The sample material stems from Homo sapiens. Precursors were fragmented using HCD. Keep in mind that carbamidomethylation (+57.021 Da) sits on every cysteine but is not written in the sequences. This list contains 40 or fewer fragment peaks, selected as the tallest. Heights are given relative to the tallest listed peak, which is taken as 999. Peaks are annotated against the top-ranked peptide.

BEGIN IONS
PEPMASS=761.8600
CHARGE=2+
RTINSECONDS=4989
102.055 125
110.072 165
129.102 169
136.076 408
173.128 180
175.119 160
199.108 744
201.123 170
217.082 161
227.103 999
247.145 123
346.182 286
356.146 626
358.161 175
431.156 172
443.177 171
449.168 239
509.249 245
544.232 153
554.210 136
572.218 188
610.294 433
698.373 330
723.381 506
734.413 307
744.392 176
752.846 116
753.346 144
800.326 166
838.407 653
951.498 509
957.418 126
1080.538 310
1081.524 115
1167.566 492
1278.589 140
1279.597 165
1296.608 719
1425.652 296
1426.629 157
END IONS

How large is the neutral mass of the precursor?
Subtract 1.00728 from the m/z and multiply the result by 2: 1521.705 Da.

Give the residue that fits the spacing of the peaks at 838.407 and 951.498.
They sit 113.091 apart, and that matches leucine or isoleucine (L/I) (residue mass 113.084).

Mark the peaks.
{"227.10": "b2", "199.11": "a2", "1296.61": "y11", "838.41": "y7", "356.15": "b3", "951.50": "y8", "723.38": "y6", "1167.57": "y10", "610.29": "y5", "136.08": "imm(Y)", "1080.54": "y9", "1425.65": "y12", "346.18": "y3", "509.25": "y4", "572.22": "b5", "358.16": "ELD internal", "443.18": "b4", "800.33": "b7", "1279.60": "y11-17", "217.08": "ES internal", "175.12": "y1", "753.35": "p-17^2", "1278.59": "y11-18", "554.21": "b5-18", "102.06": "imm(E)", "752.85": "p-18^2"}

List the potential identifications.
PEESELDLTYGNR
Match probability: 0.99

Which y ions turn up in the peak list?
y1, y3, y4, y5, y6, y7, y8, y9, y10, y11 and y12.

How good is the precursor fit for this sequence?
We calculate m/z 761.8546, so the error is +7.0 ppm.